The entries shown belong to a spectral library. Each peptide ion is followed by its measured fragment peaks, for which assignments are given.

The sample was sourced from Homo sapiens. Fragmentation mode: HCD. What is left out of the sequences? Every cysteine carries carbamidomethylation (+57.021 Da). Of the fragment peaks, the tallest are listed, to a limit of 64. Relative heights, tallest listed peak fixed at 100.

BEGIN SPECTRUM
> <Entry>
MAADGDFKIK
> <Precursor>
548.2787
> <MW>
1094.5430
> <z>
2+
m/z,RelativeIntensity [%],annotation
84.081,16,immonium K-17
86.097,21,immonium L/I
101.071,7,
104.053,83,immonium M
110.071,8,
115.087,6,AA-28 internal
120.081,8,immonium F
127.087,89,
129.102,41,y1-18
130.069,33,
130.086,10,y1-17
136.075,8,
143.081,8,AA internal
147.113,24,y1
155.081,40,
158.063,7,
166.060,7,
171.076,6,
175.090,100,a2
175.119,7,
203.085,65,b2
232.140,8,
234.144,11,
237.134,17,
246.123,8,a3
247.106,11,
260.196,9,y2
264.134,6,
268.128,5,
274.120,16,b3
276.170,12,FK internal
388.292,8,y3
410.239,7,
411.721,7,y7^2
435.150,5,DGDF internal
438.233,14,y8-18^2
441.244,6,
447.242,12,y8^2
458.271,8,
482.756,13,y9^2
498.260,8,
506.185,6,
519.292,12,
532.305,6,
535.359,14,y4
538.789,13,
561.301,6,
586.331,26,
657.366,37,
676.329,7,
702.409,6,
707.408,27,y6
745.370,8,
747.366,15,
770.444,6,
803.465,9,
818.402,6,
822.434,30,y7
827.475,13,
857.454,8,
858.453,17,
893.470,53,y8
940.519,75,
964.505,29,y9
END SPECTRUM
Conf.: very strong, 99%